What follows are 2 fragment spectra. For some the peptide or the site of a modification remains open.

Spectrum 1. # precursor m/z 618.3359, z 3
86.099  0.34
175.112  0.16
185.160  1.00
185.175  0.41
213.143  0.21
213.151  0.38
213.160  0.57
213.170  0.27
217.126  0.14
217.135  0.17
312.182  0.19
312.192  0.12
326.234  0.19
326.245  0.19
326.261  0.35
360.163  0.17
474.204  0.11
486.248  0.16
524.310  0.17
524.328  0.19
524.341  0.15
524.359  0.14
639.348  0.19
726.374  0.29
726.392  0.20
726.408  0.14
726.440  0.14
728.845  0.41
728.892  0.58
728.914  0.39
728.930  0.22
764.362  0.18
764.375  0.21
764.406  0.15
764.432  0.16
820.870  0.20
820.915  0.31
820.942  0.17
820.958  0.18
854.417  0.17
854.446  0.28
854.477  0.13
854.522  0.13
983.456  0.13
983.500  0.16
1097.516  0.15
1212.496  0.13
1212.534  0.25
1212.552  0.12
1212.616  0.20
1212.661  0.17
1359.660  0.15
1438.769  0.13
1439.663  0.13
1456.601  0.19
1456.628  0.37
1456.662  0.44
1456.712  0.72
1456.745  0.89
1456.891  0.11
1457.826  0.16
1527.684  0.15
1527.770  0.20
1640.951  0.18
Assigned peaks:
86.10	imm(L/I)
728.89	y14(2+)
820.96	y16(2+)
1097.52	b11
1438.77	y14-H2O
1456.75	y14
1640.95	y16
Assignment: DPALNSGVSQKPDPAKTK
Chance of being right: 60%
Runners-up: SEHQKLEENIDNIKR (prob. 10%)
The fragments do not clearly separate these candidates.

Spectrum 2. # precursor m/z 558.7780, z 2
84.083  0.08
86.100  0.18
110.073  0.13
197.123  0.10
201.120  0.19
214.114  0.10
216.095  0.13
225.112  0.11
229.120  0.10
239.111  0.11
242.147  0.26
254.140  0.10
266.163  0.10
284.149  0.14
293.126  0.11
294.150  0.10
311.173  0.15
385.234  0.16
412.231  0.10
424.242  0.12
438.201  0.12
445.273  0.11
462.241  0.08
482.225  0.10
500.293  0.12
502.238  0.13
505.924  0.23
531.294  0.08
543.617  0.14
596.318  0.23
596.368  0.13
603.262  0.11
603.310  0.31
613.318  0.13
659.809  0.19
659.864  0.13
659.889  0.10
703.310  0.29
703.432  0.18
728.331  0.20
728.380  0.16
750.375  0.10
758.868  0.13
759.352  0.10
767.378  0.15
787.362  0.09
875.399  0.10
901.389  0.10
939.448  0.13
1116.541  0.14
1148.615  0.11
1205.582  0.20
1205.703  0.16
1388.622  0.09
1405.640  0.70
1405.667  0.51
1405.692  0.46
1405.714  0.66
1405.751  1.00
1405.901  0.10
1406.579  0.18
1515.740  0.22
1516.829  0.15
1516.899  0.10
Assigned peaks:
84.08	imm(K-NH3)
86.10	imm(L/I)
110.07	imm(H)
242.15	b3
266.16	y2-H2O
385.23	y3
438.20	y7(2+)
482.23	y4-H2O
502.24	y9(2+)
596.32	y5-NH3
613.32	y5
728.38	y6
875.40	y7
939.45	y9-CH4SO
1116.54	p
Assignment: LGAM(ox)DIDTHK
Chance of being right: 90%
Error: +11.9 ppm
Share of listed intensity explained: 19%
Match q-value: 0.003

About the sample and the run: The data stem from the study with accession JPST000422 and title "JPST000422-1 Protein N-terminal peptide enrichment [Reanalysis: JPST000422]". Development of CHAMP, a method enriching protein N-terminal peptides by TrypN digestion followed by strong cation exchange chromatography without chemical derivatization. These runs are gradient SCX fractions of TrypN-digested HEK293T cell lysate peptides, each analysed by nanoLC-MS/MS to map where N-terminal and internal peptides elute. Digestion of the proteins employed trypsin. Spectra were acquired on Orbitrap Fusion Lumos.